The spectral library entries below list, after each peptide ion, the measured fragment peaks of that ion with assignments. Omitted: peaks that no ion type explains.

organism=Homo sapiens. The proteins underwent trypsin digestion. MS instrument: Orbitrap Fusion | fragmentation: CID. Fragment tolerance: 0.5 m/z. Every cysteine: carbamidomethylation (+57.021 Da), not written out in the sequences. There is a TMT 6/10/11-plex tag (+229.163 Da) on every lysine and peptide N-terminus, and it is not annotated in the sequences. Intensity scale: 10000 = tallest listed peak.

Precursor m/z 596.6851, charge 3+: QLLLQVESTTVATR
276.12	1648 (y2)
347.19	3922 (y3)
446.21	2820 (y4)
462.93	8864 (b6++)
482.26	2254 (y9++)
527.32	5106 (b7++)
547.27	3903 (y5)
570.83	3742 (b8++)
590.81	3411 (parent-H2O+++)
648.23	2331 (y6)
663.00	6691 (b10-H2O++)
697.45	3102 (b4)
712.40	10000 (b11-H2O++)
735.33	3246 (y7)
807.49	4104 (b5-H2O or b13++)
825.39	4280 (b5)
864.33	3949 (y8)
Match confidence: confident